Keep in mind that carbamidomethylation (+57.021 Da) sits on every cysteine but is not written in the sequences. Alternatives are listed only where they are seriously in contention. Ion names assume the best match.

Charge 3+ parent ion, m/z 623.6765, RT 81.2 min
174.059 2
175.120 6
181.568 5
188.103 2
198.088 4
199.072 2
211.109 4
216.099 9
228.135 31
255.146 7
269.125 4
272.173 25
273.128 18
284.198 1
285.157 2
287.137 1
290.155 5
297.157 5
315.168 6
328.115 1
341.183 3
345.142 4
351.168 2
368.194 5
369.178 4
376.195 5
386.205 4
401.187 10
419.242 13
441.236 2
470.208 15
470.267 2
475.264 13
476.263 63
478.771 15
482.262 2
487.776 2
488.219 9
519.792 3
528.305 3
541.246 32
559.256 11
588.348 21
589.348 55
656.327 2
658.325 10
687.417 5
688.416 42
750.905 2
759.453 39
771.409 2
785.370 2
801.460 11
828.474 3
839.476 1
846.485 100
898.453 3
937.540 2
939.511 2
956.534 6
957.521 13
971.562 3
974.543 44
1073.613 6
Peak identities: y1+ +R (175.120); y3+ +SN (376.195); y4+ +V (475.264); y5+ +I (588.348); y6+ +V (687.417); y7+ +N (801.460); y8+ +K[Acetyl] (971.562); b2+ +TN (216.099); b3+ +E (345.142); b6+ +PLT (656.327); b7+ +E (785.370); b8+ +I (898.453); b2-H2O+ (198.088); b2-NH3+ (199.072); b3-NH3+ (328.115); a2+ (188.103)
Proposed sequence: TNEPLTEIK[Acetyl]NVIVSNR, probability 0.90
Calculated mass: 1868.0003 Da | Precursor error: +3.9 ppm | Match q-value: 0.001 | Protein's organism: Saccharomyces cerevisiae | Precursor neutral mass: 1868.008 Da | Cleavage: one end was not made by the enzyme | Order taken from the database: T1-N2, P4-T6, S14-N15

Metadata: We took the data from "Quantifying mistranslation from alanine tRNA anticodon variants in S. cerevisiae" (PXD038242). The sample was taken from Saccharomyces cerevisiae. Bead-beating lysis, reduction/alkylation, LysC digestion (or Sulfo-NHS acetylation plus trypsin for Lys variants), C18 stage-tip desalting; C18 nanoLC 95-min gradient, Orbitrap Eclipse data-dependent HCD MS/MS. Conditions of this sample: material: cells; medium: medium lacking leucine and uracil. The protease here was trypsin. Instrument: Orbitrap Eclipse, HCD.